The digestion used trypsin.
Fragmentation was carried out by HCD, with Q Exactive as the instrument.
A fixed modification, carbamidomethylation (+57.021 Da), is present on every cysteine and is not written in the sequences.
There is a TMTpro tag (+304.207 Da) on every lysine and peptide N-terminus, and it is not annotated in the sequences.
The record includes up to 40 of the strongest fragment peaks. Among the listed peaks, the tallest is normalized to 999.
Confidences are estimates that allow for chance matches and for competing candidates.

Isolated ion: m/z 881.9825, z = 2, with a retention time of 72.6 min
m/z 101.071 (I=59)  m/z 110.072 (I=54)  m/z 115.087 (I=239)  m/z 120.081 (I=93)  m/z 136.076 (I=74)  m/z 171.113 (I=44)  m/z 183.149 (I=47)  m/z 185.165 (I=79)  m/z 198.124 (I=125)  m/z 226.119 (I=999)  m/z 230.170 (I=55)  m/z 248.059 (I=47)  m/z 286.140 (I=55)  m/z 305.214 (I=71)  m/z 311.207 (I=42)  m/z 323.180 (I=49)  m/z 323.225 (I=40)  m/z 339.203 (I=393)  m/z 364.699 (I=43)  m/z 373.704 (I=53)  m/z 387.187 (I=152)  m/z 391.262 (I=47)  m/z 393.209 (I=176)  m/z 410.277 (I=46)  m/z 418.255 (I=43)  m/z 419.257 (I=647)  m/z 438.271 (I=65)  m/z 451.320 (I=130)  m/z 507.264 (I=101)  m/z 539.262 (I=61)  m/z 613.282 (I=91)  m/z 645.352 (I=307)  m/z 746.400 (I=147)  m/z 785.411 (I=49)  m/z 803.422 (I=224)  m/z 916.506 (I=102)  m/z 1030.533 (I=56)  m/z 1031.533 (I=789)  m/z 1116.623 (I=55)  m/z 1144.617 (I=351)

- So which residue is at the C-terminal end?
  It is tyrosine (Y).

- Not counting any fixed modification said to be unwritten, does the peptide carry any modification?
  No reportable modification.

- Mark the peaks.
  - 226.119: internal PQ
- 1031.533: b7
- 419.257: b1
- 339.203: internal LPQ
- 1144.617: b8
- 645.352: b3
- 803.422: b5
- 387.187: internal TGLD
- 746.400: b4
- 198.124: internal PQ-CO
- 916.506: b6
- 613.282: internal PETGLD
- 136.076: imm(Y)
- 305.214: tag ion
- 438.271: internal PQLV
- 101.071: imm(Q)
- 1116.623: a8
- 286.140: internal GLD
- 785.411: b5-H2O
- 391.262: a1
- 171.113: internal GL

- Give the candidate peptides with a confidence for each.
  NPETGLDLPQLVY
Estimated probability: 0.99
Next best: -

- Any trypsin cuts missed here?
  None present.

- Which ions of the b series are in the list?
  b1, b3, b4, b5, b6, b7 and b8.